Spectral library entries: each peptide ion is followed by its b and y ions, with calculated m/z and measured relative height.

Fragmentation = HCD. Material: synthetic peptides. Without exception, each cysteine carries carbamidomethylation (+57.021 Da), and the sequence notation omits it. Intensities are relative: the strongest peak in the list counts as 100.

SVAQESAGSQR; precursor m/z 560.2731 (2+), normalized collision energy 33
175.119	22	y1
187.108	62	b2
447.231	35	y4
518.268	24	y5
605.300	93	y6
734.343	100	y7
862.401	55	y8
933.438	72	y9

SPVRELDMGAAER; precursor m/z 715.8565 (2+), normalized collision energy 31
175.119	71	y1
185.092	9	b2
503.257	9	y5
634.298	100	y6
749.325	9	y7
797.415	95	b7
862.409	9	y8
928.456	10	b8
985.477	12	b9
991.451	20	y9
1256.594	21	b12

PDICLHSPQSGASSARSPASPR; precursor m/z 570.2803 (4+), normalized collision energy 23
213.087	31	b2
326.171	9	b3
368.676	21	b6++
410.878	2	y13+++
412.192	42	b7++
464.752	4	y9++
485.915	91	y15+++
508.268	7	y10++
514.925	29	y16+++
524.748	19	b9++
527.294	2	y5
543.786	5	y11++
555.599	3	b16+++
560.612	12	y17+++
568.264	13	b10++
572.297	28	y12++
584.609	2	b17+++
598.306	11	y18+++
599.286	5	b5
615.813	48	y13++
632.293	3	b12++
651.650	42	y19+++
679.842	9	y14++
689.345	82	y20+++
727.687	62	y21+++
728.369	100	y15++
736.345	13	b6
771.885	28	y16++
823.377	21	b7
840.414	2	y17++

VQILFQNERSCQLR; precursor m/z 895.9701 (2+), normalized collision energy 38
175.119	33	y1
228.134	100	b2
288.203	6	y2
341.218	35	b3
416.262	4	y3
454.302	6	b4
531.759	2	y8++
576.292	4	y4
663.324	9	y5
669.323	2	y10++
725.865	4	y11++
782.407	6	y12++
1337.638	2	y10
1503.737	5	b12
1616.821	2	b13

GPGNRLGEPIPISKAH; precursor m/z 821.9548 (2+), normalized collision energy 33
156.077	100	y1
227.114	63	y2
355.209	20	y3
391.201	3	b8++
439.728	12	b9++
442.241	32	y4
496.270	8	b10++
544.796	19	b11++
555.325	2	y5
595.331	4	b6
601.338	5	b12++
644.854	3	b13++
652.378	54	y6
708.902	8	b14++
744.420	75	b15++
744.918	43	y14++
781.395	39	b8
862.515	9	y8
878.448	5	b9
991.532	96	b10
1048.579	3	y10
1088.585	3	b11
1161.663	2	y11
1201.669	34	b12
1288.701	15	b13
1416.796	31	b14
1487.833	24	b15
1488.828	12	y14